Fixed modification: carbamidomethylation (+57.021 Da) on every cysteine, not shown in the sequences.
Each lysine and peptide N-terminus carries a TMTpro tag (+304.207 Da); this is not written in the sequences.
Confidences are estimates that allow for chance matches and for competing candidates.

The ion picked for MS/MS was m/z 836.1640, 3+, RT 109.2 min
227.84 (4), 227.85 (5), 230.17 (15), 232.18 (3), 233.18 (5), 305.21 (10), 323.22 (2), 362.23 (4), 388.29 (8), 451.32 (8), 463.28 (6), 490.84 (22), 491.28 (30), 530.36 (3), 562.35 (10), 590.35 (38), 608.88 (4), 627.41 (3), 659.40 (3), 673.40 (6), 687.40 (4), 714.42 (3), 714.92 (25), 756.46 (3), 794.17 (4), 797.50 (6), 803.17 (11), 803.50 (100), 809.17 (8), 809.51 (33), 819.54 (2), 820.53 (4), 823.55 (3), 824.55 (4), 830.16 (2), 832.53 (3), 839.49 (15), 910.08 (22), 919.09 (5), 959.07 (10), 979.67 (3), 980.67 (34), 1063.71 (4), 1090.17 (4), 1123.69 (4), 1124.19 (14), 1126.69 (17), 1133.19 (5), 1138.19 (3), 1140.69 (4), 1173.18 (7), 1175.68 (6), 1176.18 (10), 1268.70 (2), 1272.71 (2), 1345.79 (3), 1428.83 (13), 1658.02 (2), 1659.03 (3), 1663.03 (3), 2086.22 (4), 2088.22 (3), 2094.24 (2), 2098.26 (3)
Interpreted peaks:
m/z 451.32: y1 +K
m/z 980.67: y3 +PK
m/z 490.84: y3²⁺
m/z 959.07: y8²⁺
m/z 362.23: b1 +G
m/z 491.28: b2 +E
m/z 590.35: b3 +V
m/z 687.40: b4 +P
m/z 608.88: b6²⁺ +PK
m/z 1345.79: b7 +E
m/z 673.40: b7²⁺
m/z 1063.71: y4-H3PO4
m/z 1272.71: y5-H2O
m/z 910.08: y8-H3PO4²⁺
m/z 1428.83: b8-H3PO4
m/z 714.92: b8-H3PO4²⁺
m/z 463.28: a2
m/z 562.35: a3
m/z 659.40: a4
m/z 803.50: precursor-H3PO4³⁺
m/z 830.16: precursor-H2O³⁺
m/z 530.36: int PK
m/z 627.41: int PPK
m/z 756.46: int PPKE
m/z 305.21: cleaved tag
ID: GEVPPKET(ph)PKK, 99%
Modified residues: phosphorylation on T8
Monoisotopic mass: 2505.4714 Da
Precursor mass error: -0.5 ppm
Intensity explained: 60%
Backbone bonds with an ion: 8 of 10
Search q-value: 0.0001
Protein: MARCKS-related protein (MARCKSL1, P49006)
Protein positions: 78-88

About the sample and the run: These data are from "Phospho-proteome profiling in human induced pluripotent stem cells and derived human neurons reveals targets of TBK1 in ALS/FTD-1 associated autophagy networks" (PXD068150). Material from Homo sapiens was analysed. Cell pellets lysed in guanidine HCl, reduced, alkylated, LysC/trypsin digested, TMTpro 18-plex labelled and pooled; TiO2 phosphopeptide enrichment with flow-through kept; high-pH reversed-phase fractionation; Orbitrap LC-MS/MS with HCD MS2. Conditions of this sample: method: TMTpro 18-plex, Orbitrap HCD MS2. The enzyme used for digestion was trypsin. The method of fragmentation was HCD.